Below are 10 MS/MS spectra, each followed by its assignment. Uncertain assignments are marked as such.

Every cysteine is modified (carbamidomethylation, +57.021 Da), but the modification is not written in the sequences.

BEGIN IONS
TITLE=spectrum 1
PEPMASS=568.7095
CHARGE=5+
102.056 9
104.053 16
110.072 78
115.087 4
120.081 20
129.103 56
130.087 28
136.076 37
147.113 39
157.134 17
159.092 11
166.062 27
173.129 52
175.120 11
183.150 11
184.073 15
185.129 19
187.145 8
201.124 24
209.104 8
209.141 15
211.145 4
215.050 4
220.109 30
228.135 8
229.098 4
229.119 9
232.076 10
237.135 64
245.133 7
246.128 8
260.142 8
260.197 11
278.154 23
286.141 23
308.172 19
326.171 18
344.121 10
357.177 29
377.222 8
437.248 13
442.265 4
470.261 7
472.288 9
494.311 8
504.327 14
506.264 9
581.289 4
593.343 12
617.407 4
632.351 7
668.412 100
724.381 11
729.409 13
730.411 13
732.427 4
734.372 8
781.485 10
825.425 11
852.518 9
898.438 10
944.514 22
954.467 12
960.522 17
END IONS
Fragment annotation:
147.113 y(1) +K
278.154 y(2) +M
377.222 y(3) +V
506.264 y(4) +E
734.372 y(6) +DI
944.514 y(8) +PL
237.135 b(2) +VH
308.172 b(3) +A
581.289 b(5) +CL
129.103 y(1)-H2O
130.087 y(1)-NH3
260.142 y(2)-H2O
209.141 a(2)
326.171 internal-PLD
102.056 immonium E
104.053 immonium M
110.072 immonium H
120.081 immonium F
136.076 immonium Y
Sequence: VHACLYFIRPTGHTLKPLDIEVMK via the M+1 peak
Certainty: fairly high, 90%
Modifications: only the fixed ones; Elemental formula: C130H208N34O33S2; Explained intensity: 42%; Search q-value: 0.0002; Taxon: Neurospora crassa; Precursor neutral mass: 2838.511 Da (M+1 peak)

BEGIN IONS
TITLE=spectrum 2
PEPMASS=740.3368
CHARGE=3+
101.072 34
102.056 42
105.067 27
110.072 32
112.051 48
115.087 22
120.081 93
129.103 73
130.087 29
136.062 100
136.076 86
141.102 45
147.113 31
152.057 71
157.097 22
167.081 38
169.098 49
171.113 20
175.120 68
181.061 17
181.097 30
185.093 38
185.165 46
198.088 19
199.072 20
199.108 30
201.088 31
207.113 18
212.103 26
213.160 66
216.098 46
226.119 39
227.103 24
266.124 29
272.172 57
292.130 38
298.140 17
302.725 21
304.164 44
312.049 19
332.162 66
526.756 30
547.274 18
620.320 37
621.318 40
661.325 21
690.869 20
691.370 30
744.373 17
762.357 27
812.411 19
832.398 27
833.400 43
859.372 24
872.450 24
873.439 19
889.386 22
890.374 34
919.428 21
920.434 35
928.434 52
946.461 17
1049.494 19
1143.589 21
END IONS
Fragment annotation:
175.120 y(1) +R
762.357 y(8)
266.124 b(2) +HQ
928.434 y(10)-H2O
812.411 b(8)-H3PO4
101.072 immonium Q
110.072 immonium H
120.081 immonium F
Sequence: HQPS[+79.9663]PPVSFSQPSPAGSMGSR via the M+1 peak
Certainty: very low, 25%
Alternatives: HQPSPPVSFSQPS[+79.9663]PAGSMGSR via the M+1 peak [very low, 20%]
Precursor neutral mass: 2217.989 Da (M+1 peak)

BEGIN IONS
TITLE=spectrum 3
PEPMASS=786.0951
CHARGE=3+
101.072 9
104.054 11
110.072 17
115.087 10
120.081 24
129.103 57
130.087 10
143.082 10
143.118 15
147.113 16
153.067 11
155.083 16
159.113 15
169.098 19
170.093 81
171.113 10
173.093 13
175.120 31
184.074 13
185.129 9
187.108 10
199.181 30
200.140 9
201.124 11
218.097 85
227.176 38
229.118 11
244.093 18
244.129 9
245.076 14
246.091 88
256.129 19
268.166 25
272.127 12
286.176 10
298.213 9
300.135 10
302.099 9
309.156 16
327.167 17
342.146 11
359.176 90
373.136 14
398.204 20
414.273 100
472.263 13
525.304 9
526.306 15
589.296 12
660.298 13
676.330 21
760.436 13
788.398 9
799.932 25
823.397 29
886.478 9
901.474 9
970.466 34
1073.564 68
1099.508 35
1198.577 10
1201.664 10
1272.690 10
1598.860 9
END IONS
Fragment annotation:
147.113 y(1) +K
159.113 y(3)(2+) +GL
414.273 y(4) +P
760.436 y(7) +AFQ
1073.564 y(10) +PTD
1201.664 y(11) +K
1272.690 y(12) +A
1598.860 y(16)
799.932 y(16)(2+)
246.091 b(2) +NM
359.176 b(3) +I
472.263 b(4) +L
129.103 y(1)-H2O
130.087 y(1)-NH3
525.304 y(5)-NH3
342.146 b(3)-NH3
218.097 a(2)
115.087 internal-AA-CO
143.082 internal-AA
143.118 internal-GL-CO
155.083 internal-PG
169.098 internal-PA
171.113 internal-GL
173.093 internal-AT
185.129 internal-LA
199.181 internal-IL-CO
200.140 internal-AK
227.176 internal-IL
256.129 internal-PAS
268.166 internal-PGL
286.176 internal-LAT
298.213 internal-LLA
327.167 internal-PASA
398.204 internal-PASAA
660.298 internal-PTDAFQ
101.072 immonium Q
104.054 immonium M
120.081 immonium F
526.306 y(5)-NH3 M+1
Sequence: NMILLATPASAAKPTDAFQPGLK via the M+1 peak
Certainty: high, 99%
Modifications: none; Elemental formula: C106H175N27O31S; Explained intensity: 68%; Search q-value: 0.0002; Taxon: Neurospora crassa; Precursor neutral mass: 2355.263 Da (M+1 peak)

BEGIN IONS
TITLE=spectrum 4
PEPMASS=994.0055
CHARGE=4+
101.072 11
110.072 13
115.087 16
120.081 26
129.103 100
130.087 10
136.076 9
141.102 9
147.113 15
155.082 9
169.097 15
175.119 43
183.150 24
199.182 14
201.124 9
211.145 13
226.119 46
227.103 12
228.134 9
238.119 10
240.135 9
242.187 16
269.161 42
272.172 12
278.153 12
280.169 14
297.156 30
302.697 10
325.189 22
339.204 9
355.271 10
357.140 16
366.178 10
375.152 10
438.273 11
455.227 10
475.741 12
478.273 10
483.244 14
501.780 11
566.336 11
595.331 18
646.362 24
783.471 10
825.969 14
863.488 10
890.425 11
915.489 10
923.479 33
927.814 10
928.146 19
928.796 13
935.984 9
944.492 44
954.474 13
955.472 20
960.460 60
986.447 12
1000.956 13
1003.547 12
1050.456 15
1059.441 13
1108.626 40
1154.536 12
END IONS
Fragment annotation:
147.113 y(1) +K
278.153 y(2) +M
478.273 y(4) +SL
646.362 y(6) +PA
915.489 y(9) +PAT
825.969 y(17)(2+)
1003.547 y(20)(2+) +NLQ
1108.626 y(22)(2+) +PI
1059.441 b(9)
129.103 y(1)-H2O
130.087 y(1)-NH3
269.161 b(3)-H3PO4
890.425 b(8)-H3PO4
297.156 internal-APQ
325.189 internal-PIN
339.204 internal-LQP
438.273 internal-PINL
566.336 internal-PINLQ
101.072 immonium Q
120.081 immonium F
Sequence: S[+79.9663]AKPS[+79.9663]PFLAPQASGSAVPINLQPGRPGIASPATPASLMK via the M+1 peak
Certainty: fairly high, 90%
Modifications: phosphorylation on S1 and phosphorylation on S5; Elemental formula: C170H281N47O56P2S; Explained intensity: 38%; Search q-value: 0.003; Taxon: Neurospora crassa; Precursor neutral mass: 3971.993 Da (M+1 peak)

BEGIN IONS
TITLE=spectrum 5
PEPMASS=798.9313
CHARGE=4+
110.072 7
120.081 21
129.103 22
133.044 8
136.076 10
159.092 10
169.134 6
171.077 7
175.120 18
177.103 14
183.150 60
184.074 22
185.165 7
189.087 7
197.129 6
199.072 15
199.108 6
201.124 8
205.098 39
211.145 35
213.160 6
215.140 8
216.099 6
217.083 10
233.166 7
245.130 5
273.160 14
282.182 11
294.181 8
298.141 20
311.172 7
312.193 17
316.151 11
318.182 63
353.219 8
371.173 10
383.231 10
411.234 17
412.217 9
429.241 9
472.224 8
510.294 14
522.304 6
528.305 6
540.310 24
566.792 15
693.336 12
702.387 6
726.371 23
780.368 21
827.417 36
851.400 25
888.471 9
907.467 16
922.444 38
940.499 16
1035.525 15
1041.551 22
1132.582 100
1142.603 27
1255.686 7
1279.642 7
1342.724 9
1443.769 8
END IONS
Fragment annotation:
175.120 y(1) +R
726.371 y(5)
827.417 y(6) +T
940.499 y(7) +L
1041.551 y(8) +T
1142.603 y(9) +T
1255.686 y(10) +L
1342.724 y(11) +S
1443.769 y(12) +T
907.467 y(15)(2+) +PLC
217.083 b(2) +ES
316.151 b(3) +V
429.241 b(4) +L
528.305 b(5) +V
199.072 b(2)-H2O
298.141 b(3)-H2O
510.294 b(5)-H2O
189.087 a(2)
294.181 internal-TPI-H2O
311.172 internal-PVN
312.193 internal-TPI
472.224 internal-TPLC
110.072 immonium H
133.044 immonium C(cam)
159.092 immonium W
Sequence: ESVLVKPVNTPITPLCTSLTTLTWEHVR via the M+1 peak
Certainty: low, 55%
Alternatives: ESVLVKPVN[+0.9840]TPITPLCTSLTTLTWEHVR [low, 40%]
Taxon: Neurospora crassa; Precursor neutral mass: 3191.696 Da (M+1 peak)

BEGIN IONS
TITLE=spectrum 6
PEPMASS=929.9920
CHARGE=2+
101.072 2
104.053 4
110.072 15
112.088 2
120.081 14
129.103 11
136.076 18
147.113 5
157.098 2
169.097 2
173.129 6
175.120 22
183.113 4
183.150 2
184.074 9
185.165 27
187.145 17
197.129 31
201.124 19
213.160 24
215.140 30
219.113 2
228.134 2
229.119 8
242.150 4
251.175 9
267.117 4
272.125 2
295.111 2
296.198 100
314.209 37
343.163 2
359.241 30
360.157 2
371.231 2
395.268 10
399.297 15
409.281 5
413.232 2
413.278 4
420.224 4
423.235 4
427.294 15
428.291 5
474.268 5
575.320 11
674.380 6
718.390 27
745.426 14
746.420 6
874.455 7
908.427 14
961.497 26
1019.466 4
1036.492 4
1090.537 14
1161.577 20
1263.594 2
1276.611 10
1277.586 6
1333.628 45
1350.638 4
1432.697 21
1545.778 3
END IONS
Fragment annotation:
175.120 y(1) +R
359.241 y(3) +AL
474.268 y(4) +D
575.320 y(5) +T
674.380 y(6) +V
745.426 y(7) +A
874.455 y(8) +E
961.497 y(9) +S
1090.537 y(10) +E
1161.577 y(11) +A
1276.611 y(12) +D
1333.628 y(13) +G
1432.697 y(14) +V
1545.778 y(15) +I
215.140 b(2) +LT
314.209 b(3) +V
427.294 b(4) +I
197.129 b(2)-H2O
296.198 b(3)-H2O
409.281 b(4)-H2O
187.145 a(2)
399.297 a(4)
129.103 internal-VG-CO
157.098 internal-VG
173.129 internal-TV-CO
183.113 internal-TV-H2O
185.165 internal-VI-CO
201.124 internal-TV
213.160 internal-VI
272.125 internal-VGD
343.163 internal-VGDA
413.278 internal-TVIV
112.088 immonium R-NH3
Sequence: LTVIVGDAESEAVTDALR
Certainty: high, 99%
Modifications: none; Elemental formula: C79H135N21O30; Error: +0.6 ppm; Explained intensity: 75%; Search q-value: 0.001; Taxon: Neurospora crassa; Precursor neutral mass: 1857.969 Da

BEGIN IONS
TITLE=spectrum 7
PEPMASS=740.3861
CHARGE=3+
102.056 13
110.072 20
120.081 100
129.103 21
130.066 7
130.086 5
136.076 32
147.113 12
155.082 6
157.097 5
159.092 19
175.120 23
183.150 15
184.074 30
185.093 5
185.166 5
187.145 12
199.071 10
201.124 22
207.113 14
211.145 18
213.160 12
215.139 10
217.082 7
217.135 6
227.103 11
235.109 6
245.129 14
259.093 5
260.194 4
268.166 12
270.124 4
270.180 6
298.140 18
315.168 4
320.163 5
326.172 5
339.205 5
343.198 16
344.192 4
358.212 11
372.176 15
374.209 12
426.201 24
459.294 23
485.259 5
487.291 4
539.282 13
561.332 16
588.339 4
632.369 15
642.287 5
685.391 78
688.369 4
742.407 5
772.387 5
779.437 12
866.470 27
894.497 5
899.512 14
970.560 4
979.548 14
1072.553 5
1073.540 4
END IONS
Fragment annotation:
147.113 y(1) +K
260.194 y(2) +L
459.294 y(4) +AQ
588.339 y(5) +E
685.391 y(6) +P
343.198 y(6)(2+)
899.512 y(8) +TL
970.560 y(9) +A
772.387 b(6)
129.103 y(1)-H2O
130.086 y(1)-NH3
270.124 b(2)-H2O
298.140 internal-PEA
320.163 internal-FAT
372.176 internal-LEE
426.201 internal-PEAQ
485.259 internal-LEEL
539.282 internal-PEAQL
102.056 immonium E
120.081 immonium F
159.092 immonium W
Sequence: WTLEELIESFATLPEAQLK via the M+1 peak
Certainty: fairly high, 90%
Modifications: none; Elemental formula: C103H160N22O32; Explained intensity: 46%; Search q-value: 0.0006; Taxon: Neurospora crassa; Precursor neutral mass: 2218.136 Da (M+1 peak)

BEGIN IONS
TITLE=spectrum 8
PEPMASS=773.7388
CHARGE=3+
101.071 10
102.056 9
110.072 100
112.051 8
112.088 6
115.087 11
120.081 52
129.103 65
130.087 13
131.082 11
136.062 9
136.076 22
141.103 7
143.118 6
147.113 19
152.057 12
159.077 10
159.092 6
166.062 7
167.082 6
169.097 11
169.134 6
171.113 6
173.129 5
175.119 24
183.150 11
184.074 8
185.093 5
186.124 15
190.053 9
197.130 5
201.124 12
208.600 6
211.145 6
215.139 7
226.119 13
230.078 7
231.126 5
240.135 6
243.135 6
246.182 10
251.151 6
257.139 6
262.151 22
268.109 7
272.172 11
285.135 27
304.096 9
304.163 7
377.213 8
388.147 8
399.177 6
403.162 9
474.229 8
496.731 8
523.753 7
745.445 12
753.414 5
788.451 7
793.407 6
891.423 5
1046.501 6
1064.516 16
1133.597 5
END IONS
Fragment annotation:
175.119 y(1) +R
745.445 y(7)
1133.597 y(11)
102.056 immonium E
110.072 immonium H
112.088 immonium R-NH3
120.081 immonium F
Sequence: KHAIKETS[+79.9663]PIGETTPFGIVGR via the M+1 peak
Certainty: very low, 35%
Alternatives: SANDLLNKDFYHLAAGTIEVK [very low, 25%]; KHAIKETSPIGETT[+79.9663]PFGIVGR via the M+1 peak [very low, 5%]; KHAIKET[+79.9663]SPIGETTPFGIVGR via the M+1 peak [very low, 5%]
Precursor neutral mass: 2318.195 Da (M+1 peak)

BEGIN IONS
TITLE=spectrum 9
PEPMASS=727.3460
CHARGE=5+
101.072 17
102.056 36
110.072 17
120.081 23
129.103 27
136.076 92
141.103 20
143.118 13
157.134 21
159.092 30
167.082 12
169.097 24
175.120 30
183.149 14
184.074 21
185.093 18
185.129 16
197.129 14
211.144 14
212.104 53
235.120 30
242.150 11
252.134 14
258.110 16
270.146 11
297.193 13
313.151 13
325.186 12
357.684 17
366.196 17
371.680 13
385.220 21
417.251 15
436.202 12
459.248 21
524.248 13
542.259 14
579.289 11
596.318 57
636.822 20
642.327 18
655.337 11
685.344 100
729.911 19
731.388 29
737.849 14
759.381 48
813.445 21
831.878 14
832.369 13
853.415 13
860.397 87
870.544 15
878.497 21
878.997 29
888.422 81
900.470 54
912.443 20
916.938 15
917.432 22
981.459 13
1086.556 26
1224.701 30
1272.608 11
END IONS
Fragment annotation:
175.120 y(1) +R
459.248 y(3) +HF
685.344 y(5) +PE
813.445 y(6) +K
900.470 y(7) +S
1086.556 y(8) +W
1272.608 y(9) +W
636.822 y(9)(2+)
737.849 y(11)(2+) +SD
831.878 y(13)(2+) +GM
860.397 y(14)(2+) +G
916.938 y(15)(2+) +I
981.459 y(16)(2+) +E
385.220 b(3) +IRD
596.318 b(5) +PN
759.381 b(6) +Y
888.422 b(7) +E
579.289 b(10)(2+) +PAT
371.680 b(6)-NH3(2+)
436.202 b(7)-NH3(2+)
731.388 a(6)
141.103 internal-PA-CO
169.097 internal-PA
212.104 internal-PN
242.150 internal-LQ
252.134 internal-PAT-H2O
258.110 internal-QE
270.146 internal-PAT
101.072 immonium Q
102.056 immonium E
110.072 immonium H
120.081 immonium F
136.076 immonium Y
159.092 immonium W
917.432 y(15)(2+) M+1
Sequence: IRDPNYEPATSGAGLQEIGGMSDWWSKPEHFR via the M+1 peak
Certainty: fairly high, 95%
Modifications: none; Elemental formula: C161H235N45O50S; Explained intensity: 68%; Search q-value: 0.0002; Taxon: Neurospora crassa; Precursor neutral mass: 3631.694 Da (M+1 peak)

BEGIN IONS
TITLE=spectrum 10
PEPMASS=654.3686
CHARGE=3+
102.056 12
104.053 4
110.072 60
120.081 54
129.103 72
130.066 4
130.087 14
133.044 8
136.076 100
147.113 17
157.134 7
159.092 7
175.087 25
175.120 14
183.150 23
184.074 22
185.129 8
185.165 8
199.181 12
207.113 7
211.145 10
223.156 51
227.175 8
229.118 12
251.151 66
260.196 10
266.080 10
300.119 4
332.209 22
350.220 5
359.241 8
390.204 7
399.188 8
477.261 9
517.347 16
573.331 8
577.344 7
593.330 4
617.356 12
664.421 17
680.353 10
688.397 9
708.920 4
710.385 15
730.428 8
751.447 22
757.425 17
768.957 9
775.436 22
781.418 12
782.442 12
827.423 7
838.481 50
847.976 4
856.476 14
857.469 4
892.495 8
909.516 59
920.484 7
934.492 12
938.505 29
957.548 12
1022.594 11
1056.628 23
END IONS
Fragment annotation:
147.113 y(1) +K
517.347 y(4) +TLR
664.421 y(5) +F
751.447 y(6) +S
838.481 y(7) +S
909.516 y(8) +A
1022.594 y(9) +L
593.330 y(10)(2+) +Y
617.356 b(5)
688.397 b(6) +A
775.436 b(7) +S
938.505 b(8) +Y
129.103 y(1)-H2O
130.087 y(1)-NH3
892.495 y(8)-NH3
211.145 b(2)-NH3
757.425 b(7)-H2O
920.484 b(8)-H2O
157.134 internal-LA-CO
185.129 internal-LA
229.118 internal-VE
390.204 internal-EFL
102.056 immonium E
120.081 immonium F
136.076 immonium Y
Sequence: KVEFLASYLASSFTLRK via the M+1 peak
Certainty: high, 99%
Modifications: none; Elemental formula: C92H146N22O25; Explained intensity: 52%; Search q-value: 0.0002; Taxon: Neurospora crassa; Precursor neutral mass: 1960.084 Da (M+1 peak)

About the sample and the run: Taxonomy: Neurospora crassa. Proteins were subjected to digestion with trypsin. Acquisition was done on Q Exactive.